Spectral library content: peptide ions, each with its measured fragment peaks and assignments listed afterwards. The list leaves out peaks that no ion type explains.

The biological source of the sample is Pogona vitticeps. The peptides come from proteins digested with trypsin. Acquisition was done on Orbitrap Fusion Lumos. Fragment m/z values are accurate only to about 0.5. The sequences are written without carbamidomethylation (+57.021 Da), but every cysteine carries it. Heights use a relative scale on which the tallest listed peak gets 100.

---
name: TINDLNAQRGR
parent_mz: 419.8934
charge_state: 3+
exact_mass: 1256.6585
moz: [187.23,351.42,408.05,465.55,499.38,513.83,522.39,579.01,684.40,701.39,797.44]
rel: [32,2,30,12,2,13,100,10,6,1,2]
annotation: ["a2","y6 2+","y7 2+","y8 2+","y4-NH3","b9 2+","y9 2+","y10 2+","y6-NH3","y6","y7-NH3"]
Conf.: 0.99